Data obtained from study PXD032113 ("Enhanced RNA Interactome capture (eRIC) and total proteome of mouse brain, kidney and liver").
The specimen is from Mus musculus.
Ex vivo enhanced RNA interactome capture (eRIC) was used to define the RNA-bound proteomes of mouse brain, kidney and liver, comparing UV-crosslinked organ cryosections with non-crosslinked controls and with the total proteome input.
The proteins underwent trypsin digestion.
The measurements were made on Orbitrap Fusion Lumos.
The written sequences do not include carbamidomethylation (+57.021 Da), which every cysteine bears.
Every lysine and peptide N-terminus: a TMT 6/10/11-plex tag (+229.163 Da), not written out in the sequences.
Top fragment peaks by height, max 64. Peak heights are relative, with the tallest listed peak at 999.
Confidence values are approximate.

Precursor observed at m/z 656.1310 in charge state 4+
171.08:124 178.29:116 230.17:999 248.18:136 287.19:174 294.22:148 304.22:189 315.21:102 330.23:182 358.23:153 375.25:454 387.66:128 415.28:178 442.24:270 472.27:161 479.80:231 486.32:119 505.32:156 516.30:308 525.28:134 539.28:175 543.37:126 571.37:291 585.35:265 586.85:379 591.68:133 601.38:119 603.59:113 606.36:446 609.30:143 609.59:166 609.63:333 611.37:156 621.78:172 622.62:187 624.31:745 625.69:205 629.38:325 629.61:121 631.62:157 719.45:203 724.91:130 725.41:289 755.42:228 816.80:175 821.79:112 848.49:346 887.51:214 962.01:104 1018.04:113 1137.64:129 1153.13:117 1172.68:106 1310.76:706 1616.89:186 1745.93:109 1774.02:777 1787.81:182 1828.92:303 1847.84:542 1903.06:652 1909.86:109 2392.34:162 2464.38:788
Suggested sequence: KIEEVDKEDEITEK
ID confidence: 0.99
Mods: only the fixed ones
Chemical formula: C104[13C]16H201N21[15N]4O38
Monoisotopic mass: 2620.4983 Da
Mass error: -1.3 ppm
Intensity explained: 33%
Cleavages seen: 8 of 13
From protein: Nucleolar protein 58 (Nop58, Q6DFW4)
Location: 444-457
Species: Mus musculus
Order taken from the database: I2-E3, V5-D6, K7-D9, E13-K14
Fragment annotation: intact tag = 230.17, b1++ = 294.22, b3++ = 415.28, b4++ = 479.80, y2+ = 505.32, b6++ = 586.85, y3+ = 606.36, y4+ = 719.45, y8++ = 725.41, y5+ = 848.49, b9++ = 887.51, y13++ = 1018.04, b6+ = 1172.68, b9+ = 1774.02, b10+ = 1903.06